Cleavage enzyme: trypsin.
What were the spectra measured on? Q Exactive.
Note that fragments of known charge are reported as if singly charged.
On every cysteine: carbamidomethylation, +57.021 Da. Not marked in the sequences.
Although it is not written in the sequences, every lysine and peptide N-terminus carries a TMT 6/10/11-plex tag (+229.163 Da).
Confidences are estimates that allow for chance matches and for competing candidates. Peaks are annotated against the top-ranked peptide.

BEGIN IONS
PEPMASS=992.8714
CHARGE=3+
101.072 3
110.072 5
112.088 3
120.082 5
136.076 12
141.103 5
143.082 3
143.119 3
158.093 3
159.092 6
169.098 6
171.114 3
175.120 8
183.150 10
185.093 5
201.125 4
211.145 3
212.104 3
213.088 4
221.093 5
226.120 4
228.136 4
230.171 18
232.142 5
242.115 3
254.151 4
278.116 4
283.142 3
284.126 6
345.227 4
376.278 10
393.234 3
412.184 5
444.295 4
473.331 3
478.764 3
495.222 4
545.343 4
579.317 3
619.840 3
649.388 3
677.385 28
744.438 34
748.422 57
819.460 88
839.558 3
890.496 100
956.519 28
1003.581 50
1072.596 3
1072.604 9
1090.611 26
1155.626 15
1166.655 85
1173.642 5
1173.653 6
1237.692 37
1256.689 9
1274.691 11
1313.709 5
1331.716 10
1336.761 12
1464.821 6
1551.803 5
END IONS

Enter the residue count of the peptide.
Number of residues: 28.

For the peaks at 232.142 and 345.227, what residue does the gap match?
The interval measures 113.085 and matches leucine or isoleucine (L/I), residue mass 113.084.

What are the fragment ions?
y1 +R at 175.120 | y2 +G at 232.142 | y3 +L at 345.227 | y4 +V at 444.295 | y5 +T at 545.343 | y7 +AQ at 744.438 | y9 +PD at 956.519 | y9(2+) at 478.764 | y11 +PI at 1166.655 | y12 +A at 1237.692 | y13 +V at 1336.761 | y15 +GA at 1464.821 | b1 +Y at 393.234 | b4 +ANV at 677.385 | b5 +A at 748.422 | b6 +A at 819.460 | b7 +A at 890.496 | b8 +L at 1003.581 | b9 +S at 1090.611 | y1-17 at 158.093 | b9-18 at 1072.596 | b10-18 at 1173.642 | b11-18 at 1274.691 | b12-18 at 1331.716 | b14-18 at 1551.803 | a4 at 649.388 | internal AP-28 at 141.103 | internal AA at 143.082 | internal VA-28 at 143.119 | internal AP at 169.098 | internal VA at 171.114 | internal PI-28 at 183.150 | internal PD-28 at 185.093 | internal LS at 201.125 | internal PI at 211.145 | internal PD at 213.088 | internal GY at 221.093 | internal GAV at 228.136 | internal GYG at 278.116 | internal PDA at 284.126 | internal PDAQ at 412.184 | imm Q at 101.072 | imm R-17 at 112.088 | imm Y at 136.076 | cleaved tag at 230.171

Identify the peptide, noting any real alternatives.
{"YANVAAALSTTGYGAVAPIPDAQTVLGR": "99%"}

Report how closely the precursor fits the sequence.
Against the calculated m/z of 992.8713, the error is +0.1 ppm.

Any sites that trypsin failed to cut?
There are none.